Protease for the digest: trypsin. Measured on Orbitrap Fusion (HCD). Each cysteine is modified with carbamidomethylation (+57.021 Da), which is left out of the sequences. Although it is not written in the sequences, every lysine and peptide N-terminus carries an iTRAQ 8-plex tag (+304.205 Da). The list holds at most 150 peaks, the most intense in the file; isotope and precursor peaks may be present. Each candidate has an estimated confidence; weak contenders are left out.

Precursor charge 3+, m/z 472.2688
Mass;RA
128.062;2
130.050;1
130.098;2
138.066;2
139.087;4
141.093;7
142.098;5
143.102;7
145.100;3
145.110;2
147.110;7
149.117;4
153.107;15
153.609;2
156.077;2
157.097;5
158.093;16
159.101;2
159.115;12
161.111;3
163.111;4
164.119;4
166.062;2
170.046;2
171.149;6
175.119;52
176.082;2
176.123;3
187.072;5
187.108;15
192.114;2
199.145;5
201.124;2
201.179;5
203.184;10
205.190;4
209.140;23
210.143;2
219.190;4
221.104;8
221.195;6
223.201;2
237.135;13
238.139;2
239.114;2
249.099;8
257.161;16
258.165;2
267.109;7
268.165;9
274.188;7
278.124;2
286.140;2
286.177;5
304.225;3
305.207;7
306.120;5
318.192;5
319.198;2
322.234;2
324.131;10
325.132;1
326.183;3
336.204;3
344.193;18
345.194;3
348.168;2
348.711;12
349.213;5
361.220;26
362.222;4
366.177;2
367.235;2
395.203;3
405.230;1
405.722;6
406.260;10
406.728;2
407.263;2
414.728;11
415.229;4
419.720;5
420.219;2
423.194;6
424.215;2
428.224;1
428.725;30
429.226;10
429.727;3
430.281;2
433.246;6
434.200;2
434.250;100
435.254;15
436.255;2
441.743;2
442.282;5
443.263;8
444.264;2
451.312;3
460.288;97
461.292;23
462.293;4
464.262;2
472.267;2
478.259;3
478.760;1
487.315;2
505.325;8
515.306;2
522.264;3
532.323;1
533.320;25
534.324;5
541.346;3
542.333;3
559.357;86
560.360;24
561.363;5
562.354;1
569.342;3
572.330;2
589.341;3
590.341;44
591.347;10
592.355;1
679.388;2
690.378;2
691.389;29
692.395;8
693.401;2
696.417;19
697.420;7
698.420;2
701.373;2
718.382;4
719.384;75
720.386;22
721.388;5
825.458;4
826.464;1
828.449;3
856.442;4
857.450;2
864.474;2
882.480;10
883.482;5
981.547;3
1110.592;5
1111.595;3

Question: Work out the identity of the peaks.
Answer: 175.119 y1 +R, 274.188 y2 +V, 361.220 y3 +S, 460.288 y4 +V, 559.357 y5 +V, 696.417 y6 +H, 348.711 y6++, 825.458 y7 +E, 882.480 y8 +G, 441.743 y8++, 981.547 y9 +V, 434.250 b1 +E, 533.320 b2 +V, 590.341 b3 +G, 719.384 b4 +E, 856.442 b5 +H, 428.725 b5++, 478.259 b6++ +V, 158.093 y1-NH3, 257.161 y2-NH3, 344.193 y3-NH3, 442.282 y4-H2O, 443.263 y4-NH3, 541.346 y5-H2O, 542.333 y5-NH3, 679.388 y6-NH3, 864.474 y8-H2O, 572.330 b3-H2O, 701.373 b4-H2O, 419.720 b5-H2O++, 406.260 a1, 505.325 a2, 562.354 a3, 691.389 a4, 828.449 a5, 472.267 prec+++, 157.097 internal VG, 171.149 internal VV-CO, 187.072 internal GE, 187.108 internal VS, 199.145 internal VV, 209.140 internal HV-CO, 237.135 internal HV, 239.114 internal EH-CO, 249.099 internal EH-H2O, 267.109 internal EH, 268.165 internal VVS-H2O, 286.140 internal VGE, 286.177 internal VVS, 306.120 internal GEH-H2O, 324.131 internal GEH, 336.204 internal HVV, 348.168 internal EHV-H2O, 366.177 internal EHV, 176.123 y1 isotope, 210.143 internal HV-CO isotope, 238.139 internal HV isotope, 258.165 y2-NH3 isotope, 325.132 internal GEH isotope, 345.194 y3-NH3 isotope, 349.213 y6++ isotope, 362.222 y3 isotope, 407.263 a1 isotope, 420.219 b5-H2O++ isotope, 429.226 b5++ isotope, 429.727 b5++ 2nd isotope, 435.254 b1 isotope, 436.255 b1 2nd isotope, 444.264 y4-NH3 isotope, 461.292 y4 isotope, 462.293 y4 2nd isotope, 478.760 b6++ isotope, 534.324 b2 isotope, 560.360 y5 isotope, 561.363 y5 2nd isotope, 591.347 b3 isotope, 592.355 b3 2nd isotope, 692.395 a4 isotope, 693.401 a4 2nd isotope, 697.420 y6 isotope, 698.420 y6 2nd isotope, 720.386 b4 isotope, 721.388 b4 2nd isotope, 826.464 y7 isotope, 857.450 b5 isotope, 883.482 y8 isotope

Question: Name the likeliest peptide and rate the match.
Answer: EVGEHVVSVR 99%

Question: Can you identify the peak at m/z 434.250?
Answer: The ion b1 gives the peak at m/z 434.250; it corresponds to the first residue (E), charge 1+.

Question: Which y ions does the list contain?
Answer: y1, y2, y3, y4, y5, y6, y7, y8 and y9.

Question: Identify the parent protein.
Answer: Filamin C (FLNC, A0A8D0QL10), residues 2025 to 2034 (shared; other genes: 8).

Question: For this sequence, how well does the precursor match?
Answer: m/z (calc) = 472.2700; error = -2.6 ppm.